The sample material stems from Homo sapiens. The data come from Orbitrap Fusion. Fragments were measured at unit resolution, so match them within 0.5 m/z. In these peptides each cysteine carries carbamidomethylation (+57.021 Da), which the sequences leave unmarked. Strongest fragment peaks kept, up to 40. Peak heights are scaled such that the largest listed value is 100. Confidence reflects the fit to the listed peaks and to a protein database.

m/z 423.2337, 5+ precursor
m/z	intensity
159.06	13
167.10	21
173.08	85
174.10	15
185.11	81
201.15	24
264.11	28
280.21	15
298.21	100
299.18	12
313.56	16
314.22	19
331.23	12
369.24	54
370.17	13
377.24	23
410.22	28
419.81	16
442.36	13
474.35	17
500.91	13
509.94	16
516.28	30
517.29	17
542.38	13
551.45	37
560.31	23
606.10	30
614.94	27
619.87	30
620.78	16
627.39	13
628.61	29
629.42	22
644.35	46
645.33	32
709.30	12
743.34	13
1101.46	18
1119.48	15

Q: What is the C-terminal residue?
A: R = arginine.

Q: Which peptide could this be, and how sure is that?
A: R(+10.01)PIMSNHTATHILNFALR(+10.01) (confidence 99%)

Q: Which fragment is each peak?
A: y1-H2O (167.10), y1 (185.11), b2 (264.11), y2-H2O (280.21), y2 (298.21), y3 (369.24), y3 M+1 (370.17), b3 (377.24), b8++ (474.35), b9-H2O++ or y13-H2O+++ (500.91), b9++ (509.94), y4 (516.28), b10-H2O++ (551.45), b10++ (560.31), b16+++ (606.10), b11-H2O++ (619.87), b11++ (628.61), b6 (709.30), y6 (743.34), b10 (1119.48)

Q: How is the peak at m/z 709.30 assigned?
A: m/z 709.30, ion b6, the first 6 residues (RPIMSN), charge 1+.

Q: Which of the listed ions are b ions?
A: b2, b3, b6, b8, b9, b10, b11 and b16.

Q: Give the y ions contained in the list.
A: y1, y2, y3, y4 and y6.

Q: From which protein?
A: Alanine--tRNA ligase, cytoplasmic (AARS1, P49588), residues 599 to 616.